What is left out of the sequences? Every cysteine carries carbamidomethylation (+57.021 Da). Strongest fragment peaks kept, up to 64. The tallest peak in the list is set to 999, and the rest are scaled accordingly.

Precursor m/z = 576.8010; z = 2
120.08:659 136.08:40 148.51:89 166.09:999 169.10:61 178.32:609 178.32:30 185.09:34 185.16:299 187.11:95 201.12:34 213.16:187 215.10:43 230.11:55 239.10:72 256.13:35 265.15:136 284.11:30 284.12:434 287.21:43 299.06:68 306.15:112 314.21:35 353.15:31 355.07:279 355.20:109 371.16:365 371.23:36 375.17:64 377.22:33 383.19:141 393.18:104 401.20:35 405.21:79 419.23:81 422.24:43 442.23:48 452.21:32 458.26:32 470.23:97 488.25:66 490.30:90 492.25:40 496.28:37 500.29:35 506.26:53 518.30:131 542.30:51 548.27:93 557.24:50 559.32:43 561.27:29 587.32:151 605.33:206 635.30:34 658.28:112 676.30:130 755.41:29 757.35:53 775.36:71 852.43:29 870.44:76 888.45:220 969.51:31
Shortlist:
- LVTGFSPADVF (99%)
Mods: none
Formula: C55H81N11O16
Precursor mass error: +1.0 ppm
Cleavages seen: 7 of 10
Neutral mass: 1151.587 Da
Termini: one end was not made by the enzyme
Residues whose order the peaks leave open: L1-V2, P7-D9
Marked peaks:
120.08 659 imm F
136.08 40 ?
148.51 89 ?
166.09 999 y1
169.10 61 int. PA
178.32 609 ?
178.32 30 ?
185.09 34 int. SP
185.16 299 a2
187.11 95 int. DV-28
201.12 34 int. VT
213.16 187 b2
215.10 43 int. DV
230.11 55 ?
239.10 72 ?
256.13 35 int. SPA
265.15 136 y2
284.11 30 ?
284.12 434 int. PAD
287.21 43 ?
299.06 68 ?
306.15 112 int. TGF
314.21 35 b3
353.15 31 ?
355.07 279 ?
355.20 109 ?
371.16 365 int. SPAD
371.23 36 b4
375.17 64 ?
377.22 33 ?
383.19 141 int. PADV
393.18 104 int. TGFS
401.20 35 ?
405.21 79 int. VTGF
419.23 81 ?
422.24 43 ?
442.23 48 ?
452.21 32 ?
458.26 32 ?
470.23 97 ?
488.25 66 ?
490.30 90 a5
492.25 40 ?
496.28 37 ?
500.29 35 b5-18
506.26 53 ?
518.30 131 b5
542.30 51 ?
548.27 93 y5
557.24 50 ?
559.32 43 ?
561.27 29 ?
587.32 151 b6-18
605.33 206 b6
635.30 34 y6
658.28 112 ?
676.30 130 ?
755.41 29 b8-18
757.35 53 ?
775.36 71 ?
852.43 29 ?
870.44 76 b9-18
888.45 220 b9
969.51 31 b10-18

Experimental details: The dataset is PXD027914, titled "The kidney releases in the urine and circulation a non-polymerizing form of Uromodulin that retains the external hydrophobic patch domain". The biological source of the sample is Homo sapiens. Recorded for this sample: method: Orbitrap Fusion Lumos, chymotrypsin digest, EThcD. Digest: chymotrypsin. The method of fragmentation was HCD.